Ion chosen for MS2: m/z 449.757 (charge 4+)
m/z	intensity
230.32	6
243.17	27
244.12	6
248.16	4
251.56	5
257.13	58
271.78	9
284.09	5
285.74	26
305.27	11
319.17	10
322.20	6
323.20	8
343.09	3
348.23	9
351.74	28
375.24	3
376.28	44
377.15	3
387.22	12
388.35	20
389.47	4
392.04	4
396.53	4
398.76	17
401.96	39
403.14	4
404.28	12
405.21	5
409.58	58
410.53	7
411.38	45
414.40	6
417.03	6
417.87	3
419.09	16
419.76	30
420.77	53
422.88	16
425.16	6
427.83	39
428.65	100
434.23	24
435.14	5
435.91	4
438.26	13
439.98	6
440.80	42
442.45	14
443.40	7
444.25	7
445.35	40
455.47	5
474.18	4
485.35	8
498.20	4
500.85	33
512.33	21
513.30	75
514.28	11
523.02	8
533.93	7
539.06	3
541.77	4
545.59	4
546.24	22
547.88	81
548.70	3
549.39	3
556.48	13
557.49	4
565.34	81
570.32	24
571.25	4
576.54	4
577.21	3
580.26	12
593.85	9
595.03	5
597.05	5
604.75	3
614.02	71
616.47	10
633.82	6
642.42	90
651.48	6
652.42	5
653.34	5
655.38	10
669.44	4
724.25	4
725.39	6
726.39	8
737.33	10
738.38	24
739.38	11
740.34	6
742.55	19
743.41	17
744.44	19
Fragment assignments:
| m/z | ion |
|---|---|
| 257.13 | b2^2 |
| 285.74 | b3^2 |
| 348.23 | a1 |
| 376.28 | b1 |
| 377.15 | b1 M+1 |
| 398.76 | b5^2 |
| 409.58 | y8^3 |
| 411.38 | b9^3 |
| 428.65 | y9^3 |
| 445.35 | precursor-18^4 |
| 485.35 | a2 |
| 500.85 | y6^2 |
| 512.33 | b7^2 |
| 513.30 | b2 |
| 514.28 | b2 M+1 |
| 547.88 | b8^2 |
| 565.34 | y2 |
| 570.32 | b3 |
| 571.25 | b3 M+1 |
| 614.02 | y8^2 |
| 616.47 | b9^2 |
| 642.42 | y9^2 |
Leading candidate: (+304.21)-AHGPEVQAHNK(+304.21)
Match probability: 0.99
Next best: n/a
Modifications: a TMTpro tag on the N-terminus and a TMTpro tag on K11; Elemental formula: C66[13C]14H128N20[15N]4O22; Monoisotopic mass: 1794.9986 Da; Share of listed intensity explained: 52%; Backbone bonds with an ion: 7 of 10; From protein: Disks large homolog 5 (DLG5, Q8TDM6); Species: Homo sapiens; Observed mass: 1794.999 Da

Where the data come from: The analysed material came from Homo sapiens. The digest was prepared with trypsin. Instrument: Orbitrap Fusion Lumos, CID. Expect fragment mass errors of up to 0.5 m/z.